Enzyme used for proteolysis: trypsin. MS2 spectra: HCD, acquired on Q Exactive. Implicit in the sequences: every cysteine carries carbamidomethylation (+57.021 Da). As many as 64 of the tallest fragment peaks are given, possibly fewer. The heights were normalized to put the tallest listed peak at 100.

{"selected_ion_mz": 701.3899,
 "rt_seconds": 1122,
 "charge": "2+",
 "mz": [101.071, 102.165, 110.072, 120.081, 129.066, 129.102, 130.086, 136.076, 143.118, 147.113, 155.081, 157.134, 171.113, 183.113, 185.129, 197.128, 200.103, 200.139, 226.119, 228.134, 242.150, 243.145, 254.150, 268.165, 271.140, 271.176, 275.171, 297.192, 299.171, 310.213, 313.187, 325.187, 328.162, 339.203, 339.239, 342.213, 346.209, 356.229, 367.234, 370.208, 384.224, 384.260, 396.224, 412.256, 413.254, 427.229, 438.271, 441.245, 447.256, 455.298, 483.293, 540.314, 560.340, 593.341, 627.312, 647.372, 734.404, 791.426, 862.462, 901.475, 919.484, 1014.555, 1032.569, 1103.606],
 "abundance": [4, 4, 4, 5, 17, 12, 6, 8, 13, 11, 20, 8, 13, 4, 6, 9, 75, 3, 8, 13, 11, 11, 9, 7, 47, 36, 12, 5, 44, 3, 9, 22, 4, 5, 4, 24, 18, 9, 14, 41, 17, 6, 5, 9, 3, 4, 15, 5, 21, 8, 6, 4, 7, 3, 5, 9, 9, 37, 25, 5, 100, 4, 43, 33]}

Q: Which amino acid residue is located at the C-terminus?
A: Lysine, written K.

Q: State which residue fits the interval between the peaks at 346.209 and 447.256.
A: The difference is 101.047, which corresponds to threonine (T), residue mass 101.048.

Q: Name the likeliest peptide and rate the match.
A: {"AGAVALGAGSSLTAGAK": 0.99}

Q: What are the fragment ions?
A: a2 (101.071), b2 (129.066), y1-H2O (129.102), y1-NH3 (130.086), int AV-CO (143.118), y1 (147.113), int AL-CO (157.134), int AV (171.113), int AL (185.129), b3 (200.103), y2-H2O (200.139), int GAV (228.134), int AVA (242.150), a4 (271.176), y3 (275.171), b4 (299.171), int ALGA (313.187), a5 (342.213), y4 (346.209), b5 (370.208), y5 (447.256), a6 (455.298), b6 (483.293), b7 (540.314), y6 (560.340), b8-H2O (593.341), y7 (647.372), y8 (734.404), y9 (791.426), y10 (862.462), y11-H2O (901.475), y11 (919.484), y12-H2O (1014.555), y12 (1032.569), y13 (1103.606)